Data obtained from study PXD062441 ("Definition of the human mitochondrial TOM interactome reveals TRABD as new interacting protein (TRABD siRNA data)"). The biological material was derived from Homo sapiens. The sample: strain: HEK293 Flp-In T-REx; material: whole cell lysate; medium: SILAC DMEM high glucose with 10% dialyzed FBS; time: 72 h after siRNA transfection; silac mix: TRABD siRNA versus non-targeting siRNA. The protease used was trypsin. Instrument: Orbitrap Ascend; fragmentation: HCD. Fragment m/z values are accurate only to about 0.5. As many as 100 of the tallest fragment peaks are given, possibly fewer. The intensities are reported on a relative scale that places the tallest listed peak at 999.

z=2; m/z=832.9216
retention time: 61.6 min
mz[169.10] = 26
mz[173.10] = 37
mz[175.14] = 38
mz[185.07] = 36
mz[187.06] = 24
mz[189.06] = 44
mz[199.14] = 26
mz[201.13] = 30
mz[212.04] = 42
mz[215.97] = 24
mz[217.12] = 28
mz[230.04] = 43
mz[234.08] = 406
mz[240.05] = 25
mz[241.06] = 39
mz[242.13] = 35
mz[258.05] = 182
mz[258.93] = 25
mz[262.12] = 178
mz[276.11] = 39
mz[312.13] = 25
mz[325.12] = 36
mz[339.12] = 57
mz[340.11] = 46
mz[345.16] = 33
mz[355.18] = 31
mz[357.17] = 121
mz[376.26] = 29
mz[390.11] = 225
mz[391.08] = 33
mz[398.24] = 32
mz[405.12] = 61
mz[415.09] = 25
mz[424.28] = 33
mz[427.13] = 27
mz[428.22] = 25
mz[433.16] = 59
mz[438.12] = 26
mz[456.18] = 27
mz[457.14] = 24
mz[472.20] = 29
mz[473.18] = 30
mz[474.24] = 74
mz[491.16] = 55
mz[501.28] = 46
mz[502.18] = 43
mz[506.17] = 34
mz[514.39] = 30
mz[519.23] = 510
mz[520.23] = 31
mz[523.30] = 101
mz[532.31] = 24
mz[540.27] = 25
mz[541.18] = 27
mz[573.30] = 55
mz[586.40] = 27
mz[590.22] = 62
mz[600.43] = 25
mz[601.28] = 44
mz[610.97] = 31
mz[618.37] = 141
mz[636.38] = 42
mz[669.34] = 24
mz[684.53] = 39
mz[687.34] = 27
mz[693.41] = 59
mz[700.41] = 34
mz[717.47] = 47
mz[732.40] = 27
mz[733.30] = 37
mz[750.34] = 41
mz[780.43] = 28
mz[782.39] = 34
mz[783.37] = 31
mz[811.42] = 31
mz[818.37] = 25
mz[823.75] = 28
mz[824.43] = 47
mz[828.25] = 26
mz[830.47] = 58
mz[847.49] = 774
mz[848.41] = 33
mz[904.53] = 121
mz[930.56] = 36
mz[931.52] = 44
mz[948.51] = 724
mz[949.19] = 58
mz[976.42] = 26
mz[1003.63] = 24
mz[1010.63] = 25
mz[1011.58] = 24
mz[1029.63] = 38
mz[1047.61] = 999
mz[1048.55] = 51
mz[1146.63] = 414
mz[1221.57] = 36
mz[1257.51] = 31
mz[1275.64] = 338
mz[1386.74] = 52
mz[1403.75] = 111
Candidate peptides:
- [+57.0215]-GFQEVVTPNIFNSR (70%)
Observed mass: 1663.829 Da
Annotation: y1 = 175.14; a2 = 234.08; b2 or y2 = 262.12; y3 = 376.26; b3 = 390.11; b3 M+1 = 391.08; a4 = 491.16; b4-H2O = 501.28; b4 = 519.23; b4 M+1 = 520.23; y4 = 523.30; a5 = 590.22; b5-NH3 = 601.28; b5 or y5-H2O = 618.37; y5 = 636.38; b6-NH3 = 700.41; b6 = 717.47; y6-H2O = 732.40; y6 = 750.34; b7 = 818.37; y7-NH3 = 830.47; y7 = 847.49; y7 M+1 = 848.41; y8-H2O = 930.56; y8-NH3 = 931.52; y8 = 948.51; y9 = 1047.61; y9 M+1 = 1048.55; y10 = 1146.63; y11 = 1275.64; y12 or b12 = 1403.75